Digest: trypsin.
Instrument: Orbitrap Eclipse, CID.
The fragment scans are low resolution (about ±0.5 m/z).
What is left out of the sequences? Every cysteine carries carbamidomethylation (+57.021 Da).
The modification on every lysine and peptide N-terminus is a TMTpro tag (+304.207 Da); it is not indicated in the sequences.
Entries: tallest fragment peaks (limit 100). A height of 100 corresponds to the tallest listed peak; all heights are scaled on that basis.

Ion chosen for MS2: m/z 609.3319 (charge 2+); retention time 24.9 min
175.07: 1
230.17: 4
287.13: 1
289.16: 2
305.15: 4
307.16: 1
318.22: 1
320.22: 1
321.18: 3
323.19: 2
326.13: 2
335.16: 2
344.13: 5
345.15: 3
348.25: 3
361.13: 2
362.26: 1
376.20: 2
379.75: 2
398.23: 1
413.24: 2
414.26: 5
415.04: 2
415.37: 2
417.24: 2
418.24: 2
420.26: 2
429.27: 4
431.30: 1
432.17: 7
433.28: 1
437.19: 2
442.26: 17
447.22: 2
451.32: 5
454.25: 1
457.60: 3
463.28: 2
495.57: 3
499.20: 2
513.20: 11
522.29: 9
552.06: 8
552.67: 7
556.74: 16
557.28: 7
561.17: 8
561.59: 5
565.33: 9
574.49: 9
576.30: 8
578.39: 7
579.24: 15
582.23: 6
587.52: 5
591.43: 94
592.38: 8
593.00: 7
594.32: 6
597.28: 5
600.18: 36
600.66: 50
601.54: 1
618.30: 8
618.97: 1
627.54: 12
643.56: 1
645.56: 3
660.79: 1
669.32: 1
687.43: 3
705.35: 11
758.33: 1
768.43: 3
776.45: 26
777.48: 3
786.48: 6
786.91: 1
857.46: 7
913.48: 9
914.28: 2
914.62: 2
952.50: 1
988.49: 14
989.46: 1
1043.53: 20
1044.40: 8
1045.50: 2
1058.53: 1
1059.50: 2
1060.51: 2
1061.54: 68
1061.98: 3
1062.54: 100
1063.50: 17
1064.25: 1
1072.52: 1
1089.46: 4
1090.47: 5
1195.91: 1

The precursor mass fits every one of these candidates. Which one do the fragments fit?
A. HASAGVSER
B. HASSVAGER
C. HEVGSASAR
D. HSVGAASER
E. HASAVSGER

Answer: B

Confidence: very high
Ions assigned: 600.66: parent-H2O++; 776.45: y8; 1043.53: b8; 442.26: b1; 705.35: y7; 513.20: b2; 522.29: b8++; 618.30: y6; 1044.40: b8 iso1; 857.46: b6; 432.17: y4; 582.23: b3-H2O; 786.48: b5; 777.48: y8 iso1; 768.43: b5-H2O; 433.28: y4 iso1